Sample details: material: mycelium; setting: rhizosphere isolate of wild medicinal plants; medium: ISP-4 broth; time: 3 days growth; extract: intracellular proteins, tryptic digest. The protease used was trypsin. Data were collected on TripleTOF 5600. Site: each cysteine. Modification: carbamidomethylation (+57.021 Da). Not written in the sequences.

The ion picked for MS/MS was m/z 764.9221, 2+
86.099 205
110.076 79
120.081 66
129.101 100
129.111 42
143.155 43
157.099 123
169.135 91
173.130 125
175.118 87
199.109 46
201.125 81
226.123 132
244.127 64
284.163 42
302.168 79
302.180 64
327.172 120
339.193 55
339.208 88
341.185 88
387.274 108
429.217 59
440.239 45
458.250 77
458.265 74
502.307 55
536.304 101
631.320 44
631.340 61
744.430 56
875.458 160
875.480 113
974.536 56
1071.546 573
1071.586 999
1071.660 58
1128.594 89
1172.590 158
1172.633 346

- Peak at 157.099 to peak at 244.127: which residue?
  The residue matching the gap of 87.028 is serine (S), residue mass 87.032.

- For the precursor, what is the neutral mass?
  The m/z less the proton mass (1.00728), all multiplied by 2, is 1527.830 Da.

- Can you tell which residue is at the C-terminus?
  Arginine, written R.

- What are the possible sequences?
  GVSITPVMIEDVLR
Estimated confidence: confident, 99%
Other contenders: none

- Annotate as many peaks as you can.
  {"1071.59": "y9", "1172.63": "y10", "86.10": "imm(L/I)", "875.46": "y7", "226.12": "b3-H2O", "173.13": "int. SI-CO", "157.10": "b2", "387.27": "y3", "536.30": "y9^2", "129.10": "a2", "339.21": "b4-H2O", "175.12": "y1", "201.13": "int. SI", "458.27": "b5", "244.13": "b3", "631.34": "y5", "429.22": "int. TPVM", "744.43": "y6", "974.54": "y8", "502.31": "y4", "199.11": "int. TP"}

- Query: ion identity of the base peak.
  What appears at m/z 1071.586 is y9, namely the last 9 residues (PVMIEDVLR), charge 1+.

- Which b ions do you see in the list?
  b2, b3 and b5.